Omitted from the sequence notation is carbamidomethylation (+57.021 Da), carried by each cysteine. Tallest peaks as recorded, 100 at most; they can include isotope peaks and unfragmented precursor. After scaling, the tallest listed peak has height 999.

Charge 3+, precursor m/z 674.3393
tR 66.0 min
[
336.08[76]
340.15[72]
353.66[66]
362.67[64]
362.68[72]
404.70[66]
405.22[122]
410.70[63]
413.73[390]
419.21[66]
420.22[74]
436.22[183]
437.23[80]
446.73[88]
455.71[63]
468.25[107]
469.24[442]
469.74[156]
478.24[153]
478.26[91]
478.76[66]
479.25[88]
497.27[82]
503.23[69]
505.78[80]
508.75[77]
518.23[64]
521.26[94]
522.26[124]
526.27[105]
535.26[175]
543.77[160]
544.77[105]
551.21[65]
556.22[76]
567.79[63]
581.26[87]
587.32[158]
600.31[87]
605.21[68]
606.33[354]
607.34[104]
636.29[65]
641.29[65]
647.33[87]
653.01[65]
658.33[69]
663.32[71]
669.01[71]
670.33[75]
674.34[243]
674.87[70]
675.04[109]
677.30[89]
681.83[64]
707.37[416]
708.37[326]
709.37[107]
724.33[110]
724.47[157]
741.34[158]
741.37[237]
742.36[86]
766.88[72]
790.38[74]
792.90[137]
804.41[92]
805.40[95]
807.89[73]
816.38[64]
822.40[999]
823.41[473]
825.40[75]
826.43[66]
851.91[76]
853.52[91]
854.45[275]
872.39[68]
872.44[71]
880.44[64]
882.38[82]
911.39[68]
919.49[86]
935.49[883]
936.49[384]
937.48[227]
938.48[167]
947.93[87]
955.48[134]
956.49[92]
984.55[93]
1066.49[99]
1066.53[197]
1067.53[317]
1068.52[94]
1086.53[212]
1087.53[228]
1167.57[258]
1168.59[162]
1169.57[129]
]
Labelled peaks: b7-NH3++ = 362.67; b8-NH3++ = 419.21; y4 = 436.22; y4 13C = 437.23; y9++ = 468.25; b9-H2O++ = 469.24; b9-NH3++ = 469.74; b9++ = 478.24; b5 = 526.27; b10-NH3++ = 535.26; b10++ = 543.77; b11++ = 600.31; y6 = 606.33; precursor+++ = 674.34; y7 = 707.37; y7 13C = 708.37; y7 13C2 = 709.37; b7-NH3 = 724.33; b7 = 741.34; y8-H2O = 804.41; y8 = 822.40; y8 13C = 823.41; b8 = 854.45; y9 = 935.49; y9 13C = 936.49; b9-H2O = 937.48; b9-H2O 13C = 938.48; b9 = 955.48; b9 13C = 956.49; y10 = 1066.53; b10 = 1086.53; b10 13C = 1087.53; y11 = 1167.57
Call: PNKADNTLTMIDTGIGMTK
Posterior probability: 99%
Mods: none
Calculated monoisotopic mass: 2019.9969 Da
Error: -0.4 ppm
Matched intensity: 56%
Bond coverage: 9 of 18
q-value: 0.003
Precursor neutral mass: 2019.996 Da
Specificity: one end was not made by the enzyme
Order not shown by the fragments: P1-D5, N6-T7, G14-I15, G16-K19

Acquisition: Taxon: Adineta vaga. Conditions of this sample: material: whole animal soluble protein extract. The proteins underwent trypsin digestion. MS/MS acquired on timsTOF Pro.